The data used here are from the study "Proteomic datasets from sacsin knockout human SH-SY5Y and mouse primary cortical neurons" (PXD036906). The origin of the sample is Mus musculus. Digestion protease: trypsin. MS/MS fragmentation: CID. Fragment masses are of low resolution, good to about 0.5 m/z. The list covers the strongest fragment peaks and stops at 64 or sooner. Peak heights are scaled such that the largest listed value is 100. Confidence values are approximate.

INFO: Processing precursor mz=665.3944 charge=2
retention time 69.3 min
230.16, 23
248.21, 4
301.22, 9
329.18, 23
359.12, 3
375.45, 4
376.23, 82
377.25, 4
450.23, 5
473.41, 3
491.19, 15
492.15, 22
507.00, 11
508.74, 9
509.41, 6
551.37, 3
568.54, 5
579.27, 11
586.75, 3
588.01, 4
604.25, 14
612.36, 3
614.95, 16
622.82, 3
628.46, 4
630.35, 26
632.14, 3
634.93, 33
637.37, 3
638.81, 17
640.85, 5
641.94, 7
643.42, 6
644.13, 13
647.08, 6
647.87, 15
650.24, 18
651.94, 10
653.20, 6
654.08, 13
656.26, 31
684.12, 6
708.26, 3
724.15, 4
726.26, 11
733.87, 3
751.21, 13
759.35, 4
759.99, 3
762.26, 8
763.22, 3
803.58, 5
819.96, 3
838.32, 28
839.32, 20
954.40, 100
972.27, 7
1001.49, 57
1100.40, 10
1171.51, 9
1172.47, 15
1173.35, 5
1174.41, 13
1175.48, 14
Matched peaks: 301.22: a1; 329.18: b1; 359.12: y1-NH3; 376.23: y1 or y4++; 491.19: y2; 492.15: b2; 551.37: a3; 579.27: b3; 604.25: y3; 656.26: precursor-H2O++; 708.26: b4-H2O; 726.26: b4; 751.21: y4; 838.32: y5; 954.40: b6; 1001.49: y6
What it could be:
  (+229.16)-VYSFLDK(+229.16) (very strong, 99%)
Chemical formula: C58[13C]8H102N10[15N]2O16
Calculated mass: 1328.7746 Da
Precursor error: -0.3 ppm
Explained intensity: 50%
Protein match: Nucleoporin NUP188 (Nup188, Q6ZQH8)